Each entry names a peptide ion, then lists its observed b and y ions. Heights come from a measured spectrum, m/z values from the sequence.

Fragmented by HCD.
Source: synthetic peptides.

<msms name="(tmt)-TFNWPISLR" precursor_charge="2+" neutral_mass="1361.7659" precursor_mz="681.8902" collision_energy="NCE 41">
<mz_values>175.1190 288.2030 331.2179 375.2350 478.2863 488.3191 585.3719 592.3292 771.4512 778.4086 875.4613 885.4941 988.5453 1032.5625 1075.5774</mz_values>
<intensity_values>72 10 33 11 24 4 38 100 15 59 3 11 5 15 3</intensity_values>
<label>"y1" "y2" "b1" "y3" "b2" "y4" "y5" "b3" "y6" "b4" "b5" "y7" "b6" "y8" "b7"</label>
</msms>

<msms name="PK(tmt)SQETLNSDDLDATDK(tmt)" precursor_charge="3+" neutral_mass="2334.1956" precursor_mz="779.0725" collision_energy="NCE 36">
<mz_values>228.1626 271.6786 335.7079 376.2757 400.2292 450.7531 455.3179 491.3027 507.2951 542.3500 564.3165 592.3503 607.8326 663.3875 665.3460 670.4086 722.8595 778.4144 799.4511 836.9150 891.4985 900.4988 1006.5255 1013.5829 1121.5524 1127.6259 1208.5844 1214.6578 1322.6273 1329.6848 1435.7114 1444.7117 1536.7590</mz_values>
<intensity_values>1 4 16 93 24 34 28 47 7 16 9 77 4 85 6 22 12 100 36 3 29 29 23 27 20 13 25 2 20 2 4 4 2</intensity_values>
<label>"b2++" "b3++" "b4++" "y1" "b5++" "b6++" "b2" "y2" "b7++" "b3" "b8++" "y3" "b9++" "y4" "b10++" "b4" "b11++" "y5" "b5" "b13++" "y6" "b6" "y7" "b7" "y8" "b8" "y9" "b9" "y10" "b10" "y11" "b11" "y12"</label>
</msms>

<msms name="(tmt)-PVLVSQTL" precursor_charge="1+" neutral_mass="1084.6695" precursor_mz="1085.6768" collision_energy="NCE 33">
<mz_values>426.2914 539.3754 638.4438 725.4759 853.5345 954.5822</mz_values>
<intensity_values>61 100 70 24 21 15</intensity_values>
<label>"b2" "b3" "b4" "b5" "b6" "b7"</label>
</msms>

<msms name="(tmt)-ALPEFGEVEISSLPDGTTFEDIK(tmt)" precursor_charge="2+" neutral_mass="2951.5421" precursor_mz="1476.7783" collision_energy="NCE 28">
<mz_values>301.2073 376.2757 414.2914 489.3598 604.3867 640.3867 733.4293 787.4551 880.4977 973.5192 981.5454 1072.5876 1139.6146 1201.6302 1270.1362 1314.7142 1351.6943 1401.7463 1464.7783 1488.7783 1551.8104 1601.8624 1638.8424 1813.9421</mz_values>
<intensity_values>13 35 61 64 16 17 12 21 9 15 9 22 76 28 19 28 100 13 13 12 11 38 25 16</intensity_values>
<label>"b1" "y1" "b2" "y2" "y3" "b4" "y4" "b5" "y5" "b7" "y6" "b8" "y8" "b9" "y21++" "b10" "y10" "b11" "y11" "b12" "y12" "b13" "y13" "b15"</label>
</msms>

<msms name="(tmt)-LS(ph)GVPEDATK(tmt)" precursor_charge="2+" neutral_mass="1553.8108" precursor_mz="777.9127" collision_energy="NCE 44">
<mz_values>343.2543 376.2757 477.3234 510.2526 548.3605 567.2741 663.3875 792.4301 889.4828 1045.5728</mz_values>
<intensity_values>92 100 43 5 100 4 30 10 65 3</intensity_values>
<label>"b1" "y1" "y2" "b2" "y3" "b3" "y4" "y5" "y6" "y8"</label>
</msms>

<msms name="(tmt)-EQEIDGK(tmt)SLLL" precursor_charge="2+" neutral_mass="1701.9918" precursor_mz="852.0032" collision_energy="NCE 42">
<mz_values>132.1019 245.1860 359.2128 445.3021 487.2714 616.3140 629.8558 673.3718 729.3980 729.9139 786.4559 802.5599 844.4250 859.5814 901.4465 974.6083 1087.6924 1216.7350 1344.7936</mz_values>
<intensity_values>1 3 99 2 58 100 29 38 26 19 8 5 85 43 15 11 7 3 3</intensity_values>
<label>"y1" "y2" "b1" "y4" "b2" "b3" "b7++" "b8++" "b4" "b9++" "b10++" "y5" "b5" "y6" "b6" "y7" "y8" "y9" "y10"</label>
</msms>

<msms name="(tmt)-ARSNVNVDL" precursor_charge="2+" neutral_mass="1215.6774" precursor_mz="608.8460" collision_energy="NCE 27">
<mz_values>247.1288 329.6953 346.1973 379.2296 436.2510 485.7852 543.2987 757.4518 871.4948 970.5632</mz_values>
<intensity_values>5 1 1 2 7 24 100 1 1 1</intensity_values>
<label>"y2" "b4++" "y3" "b5++" "b6++" "b7++" "b8++" "b5" "b6" "b7"</label>
</msms>

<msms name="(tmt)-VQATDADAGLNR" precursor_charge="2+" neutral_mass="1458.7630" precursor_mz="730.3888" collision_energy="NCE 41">
<mz_values>175.1190 289.1619 329.2386 402.2459 457.2972 459.2674 528.3343 530.3045 629.3820 645.3315 716.3686 744.4089 815.4460 831.3955 930.4730 932.4432 1001.5101 1003.4803 1058.5316 1131.5389 1171.6156</mz_values>
<intensity_values>25 4 31 2 26 6 12 100 6 4 37 26 6 4 28 6 5 9 17 9 2</intensity_values>
<label>"y1" "y2" "b1" "y3" "b2" "y4" "b3" "y5" "b4" "y6" "y7" "b5" "b6" "y8" "b7" "y9" "b8" "y10" "b9" "y11" "b10"</label>
</msms>

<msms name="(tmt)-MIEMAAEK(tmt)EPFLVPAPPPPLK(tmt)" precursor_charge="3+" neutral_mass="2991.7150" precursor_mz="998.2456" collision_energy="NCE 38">
<mz_values>293.7099 342.2363 361.2107 376.2757 390.7627 439.2891 474.2948 489.3598 586.4125 603.3373 681.8799 683.4653 734.3778 746.4012 780.5181 794.9276 805.4150 868.4618 877.5709 925.0038 948.6080 974.5380 1005.4946 1023.0644 1045.6608 1058.5830 1144.7291 1362.7526 1491.7952</mz_values>
<intensity_values>8 35 23 20 30 44 14 4 28 17 14 91 10 53 66 14 9 70 100 66 5 40 7 2 14 6 2 3 6</intensity_values>
<label>"y3++" "y4++" "b1" "y1" "y5++" "y6++" "b2" "y2" "y3" "b3" "b8++" "y4" "b4" "b9++" "y5" "b10++" "b5" "b11++" "y6" "b12++" "y7" "b13++" "b7" "b14++" "y8" "b15++" "y9" "b8" "b9"</label>
</msms>

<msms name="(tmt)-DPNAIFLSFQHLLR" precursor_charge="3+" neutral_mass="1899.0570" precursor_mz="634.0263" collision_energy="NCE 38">
<mz_values>175.1190 269.6766 288.2030 345.1971 401.2871 407.2401 442.2499 450.7561 507.2982 538.3460 556.2928 580.8324 627.3300 666.4045 740.4140 813.4730 887.4824 900.5050 1000.5665 1013.5891 1087.5985 1160.6575 1273.7416</mz_values>
<intensity_values>11 4 7 20 8 3 7 8 3 18 38 2 100 13 51 14 18 42 2 20 1 20 1</intensity_values>
<label>"y1" "y4++" "y2" "b1" "y3" "y6++" "b2" "y7++" "y8++" "y4" "b3" "y9++" "b4" "y5" "b5" "y6" "b6" "y7" "b7" "y8" "b8" "y9" "y10"</label>
</msms>